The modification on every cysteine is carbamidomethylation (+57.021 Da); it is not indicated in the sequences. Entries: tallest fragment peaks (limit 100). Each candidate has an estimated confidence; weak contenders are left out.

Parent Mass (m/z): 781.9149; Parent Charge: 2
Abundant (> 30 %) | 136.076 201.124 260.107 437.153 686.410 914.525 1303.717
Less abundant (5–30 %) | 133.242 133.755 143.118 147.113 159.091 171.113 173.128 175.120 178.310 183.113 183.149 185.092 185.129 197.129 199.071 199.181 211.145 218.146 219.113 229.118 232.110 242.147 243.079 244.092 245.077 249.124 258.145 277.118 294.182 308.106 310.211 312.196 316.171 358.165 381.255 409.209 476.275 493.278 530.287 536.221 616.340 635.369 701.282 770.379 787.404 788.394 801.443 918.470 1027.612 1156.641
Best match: VCFEIIDPLTIN(deam)K
Probability: 95%
PTMs: deamidation on N12
Chemical formula: C71H115N15O22S
Theoretical neutral mass: 1561.8062 Da
Share of listed intensity explained: 35%
Bonds covered: 8 of 12
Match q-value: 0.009
Precursor neutral mass: 1561.815 Da
Stretches of unproven order: V1-C2, P8-L9, T10-N12
Annotation: 147.113: y1 | 232.110: a2 | 260.107: b2 | 437.153: internal CFE | 476.275: y4 | 536.221: b4 | 686.410: y6 | 801.443: y7 | 914.525: y8 | 1027.612: y9 | 1156.641: y10 | 1303.717: y11

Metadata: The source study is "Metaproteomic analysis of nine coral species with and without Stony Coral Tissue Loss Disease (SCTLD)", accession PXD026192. Sample conditions: organism: Colpophyllia natans; material: coral nubbin (tissue with skeleton). Enzymatic digestion was performed using trypsin. Mass spectrometer used: Orbitrap Fusion Lumos.